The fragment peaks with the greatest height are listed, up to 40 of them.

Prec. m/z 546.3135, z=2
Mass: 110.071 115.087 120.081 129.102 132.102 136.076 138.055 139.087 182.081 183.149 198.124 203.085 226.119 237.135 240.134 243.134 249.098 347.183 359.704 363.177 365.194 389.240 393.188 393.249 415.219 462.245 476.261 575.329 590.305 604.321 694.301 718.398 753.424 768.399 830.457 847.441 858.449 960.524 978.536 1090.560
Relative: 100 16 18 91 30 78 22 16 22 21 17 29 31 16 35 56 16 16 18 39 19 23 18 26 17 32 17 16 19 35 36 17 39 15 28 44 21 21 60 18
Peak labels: {"y1": 132.102, "y3": 389.240, "y6": 753.424, "y8": 978.536, "b4": 476.261, "b5": 575.329, "b8": 960.524, "y2-H2O": 243.134, "a2": 183.149, "internal PQH": 363.177, "internal QHV": 365.194, "internal PQHV": 462.245, "internal PQHVQ": 590.305, "internal PQHVQK": 718.398, "immonium H": 110.071}
Best candidate: LPQHVQKEL - 99%
Theoretical neutral mass: 1090.6135 Da; Error: -1.0 ppm; Bonds covered: 6 of 8; Species: Homo sapiens; Order taken from the database: P2-Q3, K7-E8

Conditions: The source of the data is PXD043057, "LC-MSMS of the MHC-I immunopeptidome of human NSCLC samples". The sample was sourced from Homo sapiens. Proteogenomic study of the MHC class I immunopeptidome of primary non-small cell lung cancer tumors, using sample-specific RNA-seq databases to identify MHC I-associated peptides and classify them as mutated or unmutated tumor antigens. All runs are tumor samples from individual patients, some injected twice, with no treatment or control groups. The sample: material: lung tumor tissue; clinical group: non-small cell lung carcinoma; extract: MHC class I immunoprecipitation (W6/32), eluted peptides. The workflow contained no protease digestion step. Run on orbitrap.